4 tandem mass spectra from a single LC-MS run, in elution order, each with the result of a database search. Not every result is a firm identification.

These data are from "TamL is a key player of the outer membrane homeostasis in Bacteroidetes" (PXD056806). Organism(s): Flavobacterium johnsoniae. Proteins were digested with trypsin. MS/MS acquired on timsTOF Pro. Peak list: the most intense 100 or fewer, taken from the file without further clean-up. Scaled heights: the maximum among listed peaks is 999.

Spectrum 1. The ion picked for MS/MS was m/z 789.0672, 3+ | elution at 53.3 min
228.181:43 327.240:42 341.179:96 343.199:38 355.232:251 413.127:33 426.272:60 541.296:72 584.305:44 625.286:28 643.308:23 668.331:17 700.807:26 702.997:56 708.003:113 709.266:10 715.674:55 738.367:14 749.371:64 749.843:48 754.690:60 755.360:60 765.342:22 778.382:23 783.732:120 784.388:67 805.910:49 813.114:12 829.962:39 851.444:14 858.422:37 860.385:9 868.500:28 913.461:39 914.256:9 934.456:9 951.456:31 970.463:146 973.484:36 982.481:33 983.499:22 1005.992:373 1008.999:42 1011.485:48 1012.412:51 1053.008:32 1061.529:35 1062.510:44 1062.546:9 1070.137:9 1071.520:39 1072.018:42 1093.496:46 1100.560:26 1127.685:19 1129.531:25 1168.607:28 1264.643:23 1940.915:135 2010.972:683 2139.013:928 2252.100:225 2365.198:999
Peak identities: [(2365.198, "prec"), (2139.013, "y20"), (2010.972, "y19"), (1005.992, "y19++"), (355.232, "b3"), (2252.100, "y21"), (970.463, "y18++"), (541.296, "b5"), (749.371, "y14++"), (426.272, "b4"), (805.910, "y15++"), (584.305, "y11++"), (327.240, "a3"), (982.481, "y9"), (1264.643, "y12-H2O"), (765.342, "y7-NH3"), (668.331, "y6"), (851.444, "b8-NH3"), (738.367, "b7-NH3")]
Peptide call: LLQADDVITNN[+0.9840]GKTVNGVDYSK
Certainty: 80%
Competing matches: LLQADDVITN[+0.9840]NGKTVNGVDYSK, probability 10%
Taxon: Flavobacterium johnsoniae

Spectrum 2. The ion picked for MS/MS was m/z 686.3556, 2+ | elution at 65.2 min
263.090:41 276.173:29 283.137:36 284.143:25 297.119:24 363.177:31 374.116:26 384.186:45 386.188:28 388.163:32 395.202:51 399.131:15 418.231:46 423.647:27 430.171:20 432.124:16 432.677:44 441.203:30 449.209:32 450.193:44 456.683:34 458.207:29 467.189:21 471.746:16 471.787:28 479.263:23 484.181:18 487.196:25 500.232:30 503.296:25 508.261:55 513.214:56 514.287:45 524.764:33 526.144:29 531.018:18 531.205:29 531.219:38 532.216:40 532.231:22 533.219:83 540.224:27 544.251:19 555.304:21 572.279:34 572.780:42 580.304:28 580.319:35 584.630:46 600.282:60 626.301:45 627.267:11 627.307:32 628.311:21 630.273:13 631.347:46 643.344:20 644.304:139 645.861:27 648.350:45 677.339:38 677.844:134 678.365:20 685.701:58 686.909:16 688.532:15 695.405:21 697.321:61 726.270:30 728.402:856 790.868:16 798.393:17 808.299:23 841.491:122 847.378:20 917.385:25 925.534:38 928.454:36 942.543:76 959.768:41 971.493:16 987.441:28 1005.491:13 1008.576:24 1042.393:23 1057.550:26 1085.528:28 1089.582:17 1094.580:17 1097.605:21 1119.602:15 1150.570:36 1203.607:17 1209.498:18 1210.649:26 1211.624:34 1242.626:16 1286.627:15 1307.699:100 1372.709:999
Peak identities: [(728.402, "y6"), (644.304, "b6"), (677.844, "prec-NH3++"), (841.491, "y7"), (942.543, "y8"), (513.214, "b5-H2O"), (631.347, "y5"), (626.301, "b6-H2O"), (531.219, "b5"), (677.339, "prec-H2O++"), (283.137, "b3"), (627.307, "b6-H2O iso1"), (580.304, "b6-CH4SO"), (1210.649, "y11-CH4SO"), (503.296, "y4"), (628.311, "b6-H2O iso2"), (430.171, "b4"), (1089.582, "y9"), (1203.607, "y10"), (627.267, "b6-NH3")]
Peptide call: PANM[+15.9949]TIPQTNLR
Certainty: 99%
Elemental formula: C57H98N18O19S
Intensity explained: 34%
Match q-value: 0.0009
Order not fixed by the main ion series: P1-A2, T9-R12

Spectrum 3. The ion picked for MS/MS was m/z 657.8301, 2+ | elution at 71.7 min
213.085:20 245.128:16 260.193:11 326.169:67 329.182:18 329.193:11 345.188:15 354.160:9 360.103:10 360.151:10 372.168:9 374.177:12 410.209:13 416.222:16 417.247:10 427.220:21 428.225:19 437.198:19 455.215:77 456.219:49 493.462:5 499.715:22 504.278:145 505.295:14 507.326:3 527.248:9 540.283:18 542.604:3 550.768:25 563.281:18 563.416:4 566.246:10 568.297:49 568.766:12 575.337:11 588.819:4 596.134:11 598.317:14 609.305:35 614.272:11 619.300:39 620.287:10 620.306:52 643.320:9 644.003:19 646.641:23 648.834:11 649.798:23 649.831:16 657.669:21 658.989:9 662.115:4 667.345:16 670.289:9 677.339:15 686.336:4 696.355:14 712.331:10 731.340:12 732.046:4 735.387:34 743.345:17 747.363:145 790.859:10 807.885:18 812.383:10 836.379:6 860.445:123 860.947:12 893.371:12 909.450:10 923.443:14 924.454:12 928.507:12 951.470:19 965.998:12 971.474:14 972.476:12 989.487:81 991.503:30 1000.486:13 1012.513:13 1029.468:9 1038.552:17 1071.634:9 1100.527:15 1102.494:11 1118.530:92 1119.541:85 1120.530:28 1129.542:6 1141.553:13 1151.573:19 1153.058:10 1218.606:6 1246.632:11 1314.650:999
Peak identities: [(1314.650, "prec"), (747.363, "y6"), (504.278, "y4"), (860.445, "y7"), (1118.530, "y9"), (1119.541, "y9 iso1"), (989.487, "y8"), (455.215, "b4"), (326.169, "b3"), (568.297, "b5"), (456.219, "b4 iso1"), (619.300, "y5"), (609.305, "y10++"), (550.768, "y9-H2O++"), (427.220, "a4"), (437.198, "b4-H2O"), (1100.527, "y9-H2O"), (696.355, "b6"), (971.474, "y8-H2O"), (972.476, "y8-H2O iso1"), (417.247, "y3")]
Peptide call: PVEEIQDSIER
Certainty: 99%
Elemental formula: C55H91N15O22
Intensity explained: 67%
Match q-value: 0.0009
Taxon: Flavobacterium johnsoniae
Order not fixed by the main ion series: I9-R11

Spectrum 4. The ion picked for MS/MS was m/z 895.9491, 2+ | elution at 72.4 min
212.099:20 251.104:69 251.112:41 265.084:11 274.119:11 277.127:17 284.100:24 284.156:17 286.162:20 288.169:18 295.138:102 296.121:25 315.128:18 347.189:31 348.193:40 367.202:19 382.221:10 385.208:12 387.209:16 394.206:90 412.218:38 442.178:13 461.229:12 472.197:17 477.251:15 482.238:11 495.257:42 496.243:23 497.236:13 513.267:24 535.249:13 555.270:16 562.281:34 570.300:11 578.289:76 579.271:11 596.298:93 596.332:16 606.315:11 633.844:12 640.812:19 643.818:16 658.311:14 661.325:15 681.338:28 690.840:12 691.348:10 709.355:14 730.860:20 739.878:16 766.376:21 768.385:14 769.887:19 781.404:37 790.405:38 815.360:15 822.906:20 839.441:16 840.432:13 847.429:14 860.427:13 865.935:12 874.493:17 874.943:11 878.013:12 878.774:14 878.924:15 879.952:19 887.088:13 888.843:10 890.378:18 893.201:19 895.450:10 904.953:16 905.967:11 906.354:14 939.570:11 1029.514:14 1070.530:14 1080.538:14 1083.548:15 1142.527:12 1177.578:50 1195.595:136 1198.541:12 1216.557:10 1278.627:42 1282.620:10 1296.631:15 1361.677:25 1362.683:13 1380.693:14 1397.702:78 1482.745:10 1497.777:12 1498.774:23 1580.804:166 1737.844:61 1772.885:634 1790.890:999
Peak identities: [(1790.890, "prec"), (1195.595, "y10"), (295.138, "b3-H2O"), (596.298, "b6"), (394.206, "b4-H2O"), (578.289, "b6-H2O"), (1177.578, "y10-H2O"), (495.257, "b5-H2O"), (1278.627, "y11"), (412.218, "b4"), (790.405, "y14++"), (781.404, "y14-H2O++"), (562.281, "y5"), (347.189, "y3"), (681.338, "y12-H2O++"), (1361.677, "y12-H2O"), (296.121, "b3-NH3"), (513.267, "b5"), (496.243, "b5-NH3"), (730.860, "y13-H2O++"), (212.099, "b2"), (315.128, "internal-NAE"), (739.878, "y13++"), (709.355, "y6"), (1080.538, "y9-H2O"), (1362.683, "y12-H2O iso1"), (385.208, "internal-TVTT[-18.0106]"), (461.229, "y4"), (579.271, "b6-NH3")]
Peptide call: NPTVTT[-18.0106]PEFLFTNAEK
Certainty: 65%
Competing matches: NPTVT[-18.0106]TPEFLFTNAEK, probability 20%; NPT[-18.0106]VTTPEFLFTNAEK, probability 5%
Taxon: Flavobacterium johnsoniae